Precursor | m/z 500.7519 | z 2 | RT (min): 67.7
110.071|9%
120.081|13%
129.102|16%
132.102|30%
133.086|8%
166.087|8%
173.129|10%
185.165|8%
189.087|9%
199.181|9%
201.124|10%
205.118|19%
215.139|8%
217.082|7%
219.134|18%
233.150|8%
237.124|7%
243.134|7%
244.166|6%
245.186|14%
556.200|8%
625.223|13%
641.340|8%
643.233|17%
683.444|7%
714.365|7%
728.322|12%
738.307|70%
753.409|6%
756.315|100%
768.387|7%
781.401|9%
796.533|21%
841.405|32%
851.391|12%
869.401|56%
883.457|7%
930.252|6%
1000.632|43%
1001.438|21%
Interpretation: SEDHSSLLL (prob. 0.99)
Chemical formula: C42H69N11O17 | Monoisotopic mass: 999.4873 Da | Backbone bonds with an ion: 5 of 8 | Organism: Homo sapiens | Observed mass: 999.489 Da | Order taken from the database: S1-E2, D3-S5
Fragment assignments:
immonium H	110.071
y1	132.102
int SL-CO	173.129
a2	189.087
int SL	201.124
b2	217.082
y2	245.186
b5	556.200
b6-H2O	625.223
b6	643.233
a7	728.322
b7-H2O	738.307
b7	756.315
a8	841.405
b8-H2O	851.391
b8	869.401

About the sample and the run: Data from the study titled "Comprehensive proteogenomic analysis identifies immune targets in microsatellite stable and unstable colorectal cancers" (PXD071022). Sample origin: Homo sapiens. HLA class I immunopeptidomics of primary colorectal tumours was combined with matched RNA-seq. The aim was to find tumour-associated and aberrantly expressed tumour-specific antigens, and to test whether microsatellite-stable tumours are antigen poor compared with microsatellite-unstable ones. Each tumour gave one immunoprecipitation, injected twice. Take into account that no protease digestion was applied to these peptides. Analysis was carried out on Orbitrap Ascend.